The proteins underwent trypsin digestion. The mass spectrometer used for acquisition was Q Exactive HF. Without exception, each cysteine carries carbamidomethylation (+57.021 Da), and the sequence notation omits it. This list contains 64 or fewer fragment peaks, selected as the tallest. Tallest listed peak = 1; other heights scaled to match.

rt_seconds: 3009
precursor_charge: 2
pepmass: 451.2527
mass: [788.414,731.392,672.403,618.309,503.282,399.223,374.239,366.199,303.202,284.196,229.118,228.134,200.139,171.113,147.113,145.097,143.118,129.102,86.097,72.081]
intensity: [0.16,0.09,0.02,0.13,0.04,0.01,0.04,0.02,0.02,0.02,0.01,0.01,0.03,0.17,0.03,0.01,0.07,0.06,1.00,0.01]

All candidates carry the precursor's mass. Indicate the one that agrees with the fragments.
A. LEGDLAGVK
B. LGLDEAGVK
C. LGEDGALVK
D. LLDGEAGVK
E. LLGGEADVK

B fits best.

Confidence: 99%
Fragment ions: 147.113 y1; 303.202 y3; 374.239 y4; 503.282 y5; 618.309 y6; 731.392 y7; 366.199 y7^2; 788.414 y8; 171.113 b2; 284.196 b3; 399.223 b4; 129.102 y1-H2O; 143.118 a2; 228.134 internal-AGV; 229.118 internal-LD; 72.081 imm. V; 86.097 imm. L/I